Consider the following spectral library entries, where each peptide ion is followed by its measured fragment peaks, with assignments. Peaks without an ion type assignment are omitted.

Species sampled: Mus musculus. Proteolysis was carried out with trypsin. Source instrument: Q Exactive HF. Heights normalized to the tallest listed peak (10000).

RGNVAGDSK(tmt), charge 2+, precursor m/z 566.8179
197.103 / 2503 = b2-NH3
214.130 / 728 = b2
230.170 / 6393 = whole tag
311.146 / 1715 = b3-NH3
376.276 / 1770 = y1
410.216 / 1435 = b4-NH3
463.308 / 5773 = y2
555.300 / 2075 = b6
558.304 / 3030 = precursor-NH3 2+
635.357 / 3263 = y4
653.301 / 7806 = b7-NH3
670.327 / 10000 = b7
706.393 / 3075 = y5
How sure: 0.99

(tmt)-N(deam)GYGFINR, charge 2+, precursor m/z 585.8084
120.081 / 5128 = imm. F
136.076 / 2094 = imm. Y
158.093 / 1875 = y1-NH3
175.119 / 6410 = y1
193.098 / 580 = int. GY-CO
205.097 / 266 = int. GF
221.092 / 642 = int. GY
230.170 / 10000 = whole tag
272.136 / 2538 = y2-NH3
278.114 / 674 = int. GYG
289.162 / 662 = y2
345.197 / 2401 = b1
385.220 / 450 = y3-NH3
402.219 / 1571 = b2
425.182 / 526 = int. GYGF
537.288 / 2146 = a3
565.282 / 1918 = b3
594.309 / 292 = a4
606.337 / 888 = y5
622.304 / 8299 = b4
741.378 / 6181 = a5
769.372 / 5347 = b5
769.407 / 268 = y6
809.395 / 625 = y7-NH3
826.421 / 6500 = y7
854.462 / 495 = a6
882.456 / 584 = b6
How sure: 0.99

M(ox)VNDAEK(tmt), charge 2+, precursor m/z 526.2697
183.113 / 1355 = b2-CH4SO
219.117 / 10000 = a2
230.078 / 742 = int. ND
230.171 / 7280 = whole tag
247.112 / 1040 = b2
297.157 / 779 = b3-CH4SO
301.115 / 202 = int. NDA
361.154 / 639 = b3
376.276 / 7446 = y1
487.309 / 1031 = y2-H2O
505.319 / 4243 = y2
576.357 / 5059 = y3
691.385 / 1736 = y4
788.400 / 839 = y5-NH3
805.427 / 1914 = y5
How sure: 0.99

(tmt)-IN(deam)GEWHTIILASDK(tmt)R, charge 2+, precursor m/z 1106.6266
159.092 / 344 = imm. W
175.119 / 807 = y1
230.170 / 10000 = whole tag
315.259 / 2744 = a1
324.146 / 251 = int. WH
343.254 / 2749 = b1
458.281 / 9790 = b2
515.303 / 314 = b3
515.351 / 2269 = y2-NH3
532.377 / 7842 = y2
616.350 / 848 = a4
644.345 / 1190 = b4
805.474 / 255 = y5
918.560 / 236 = y6
919.559 / 252 = y6 13C
939.488 / 249 = a6
967.481 / 322 = b6
1050.519 / 241 = b7-H2O
1245.769 / 906 = y9
1382.831 / 257 = y10
1754.974 / 843 = y13
1755.978 / 1226 = y13 13C
How sure: 0.99